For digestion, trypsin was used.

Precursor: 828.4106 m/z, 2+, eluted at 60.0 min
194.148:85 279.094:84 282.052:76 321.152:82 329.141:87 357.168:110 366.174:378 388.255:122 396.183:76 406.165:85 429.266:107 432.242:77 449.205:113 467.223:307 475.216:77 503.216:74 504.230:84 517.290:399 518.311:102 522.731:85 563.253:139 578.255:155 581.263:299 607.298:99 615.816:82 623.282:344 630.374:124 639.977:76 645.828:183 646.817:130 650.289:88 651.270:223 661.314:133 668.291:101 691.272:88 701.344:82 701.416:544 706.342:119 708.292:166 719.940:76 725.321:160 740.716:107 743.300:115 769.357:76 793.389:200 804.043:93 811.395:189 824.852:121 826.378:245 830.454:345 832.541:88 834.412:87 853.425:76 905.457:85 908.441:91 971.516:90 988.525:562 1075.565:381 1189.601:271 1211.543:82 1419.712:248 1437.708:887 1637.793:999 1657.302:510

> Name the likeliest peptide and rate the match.
#1 AFFTNSGTEAIEGALK - very high

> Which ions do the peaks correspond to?
ion	m/z
b3	366.17
y4	388.26
b4	467.22
y5	517.29
b5-H2O	563.25
b5	581.26
y6	630.37
y13++	645.83
b6-H2O	650.29
b6-NH3	651.27
b6	668.29
y7	701.42
b7-NH3	708.29
b7	725.32
b8	826.38
y8	830.45
y10-NH3	971.52
y10	988.53
y11	1075.57
y12	1189.60
y14-H2O	1419.71
y14	1437.71

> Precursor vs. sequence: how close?
The m/z calculates to 828.4174, so the error is -8.2 ppm.

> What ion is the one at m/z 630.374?
m/z 630.374 is y6: the last 6 residues (IEGALK), charge 1+.